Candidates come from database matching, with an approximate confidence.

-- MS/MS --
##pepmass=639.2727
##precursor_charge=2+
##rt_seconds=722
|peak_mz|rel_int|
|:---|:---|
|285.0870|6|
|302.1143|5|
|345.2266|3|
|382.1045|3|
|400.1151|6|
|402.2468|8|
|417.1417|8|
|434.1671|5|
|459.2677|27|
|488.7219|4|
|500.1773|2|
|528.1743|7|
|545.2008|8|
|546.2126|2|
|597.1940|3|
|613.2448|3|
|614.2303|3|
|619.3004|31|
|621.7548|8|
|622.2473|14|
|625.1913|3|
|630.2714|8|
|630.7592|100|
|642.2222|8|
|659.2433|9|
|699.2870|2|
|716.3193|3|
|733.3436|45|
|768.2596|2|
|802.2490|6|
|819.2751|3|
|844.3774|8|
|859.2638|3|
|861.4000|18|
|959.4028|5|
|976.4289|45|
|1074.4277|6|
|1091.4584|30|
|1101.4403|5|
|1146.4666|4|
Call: WDDQNC[+57.0215]GGGLR
Confidence: 0.99
Theoretical neutral mass: 1276.5255 Da | Precursor mass error: +4.2 ppm | Cleavages seen: 8 of 10 | Precursor neutral mass: 1276.531 Da | Stretches of unproven order: G9-R11
Peak labels: 302.1143 [b2]; 345.2266 [y3]; 402.2468 [y4]; 417.1417 [b3]; 459.2677 [y5]; 488.7219 [y9++]; 528.1743 [b4-NH3]; 545.2008 [b4]; 619.3004 [y6]; 630.2714 [precursor-H2O++]; 630.7592 [precursor-NH3++]; 642.2222 [b5-NH3]; 659.2433 [b5]; 716.3193 [y7-NH3]; 733.3436 [y7]; 802.2490 [b6-NH3]; 819.2751 [b6]; 844.3774 [y8-NH3]; 859.2638 [b7-NH3]; 861.4000 [y8]; 959.4028 [y9-NH3]; 976.4289 [y9]; 1074.4277 [y10-NH3]; 1091.4584 [y10]

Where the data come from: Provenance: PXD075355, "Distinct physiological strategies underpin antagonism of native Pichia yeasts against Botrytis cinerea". Species in the dataset: Pichia kudriavzevii and Pichia kluyveri. Conditions of this sample: material: cells from culture; treatment: mono-culture. The enzyme used for digestion was trypsin. Analysis was carried out on timsTOF Pro.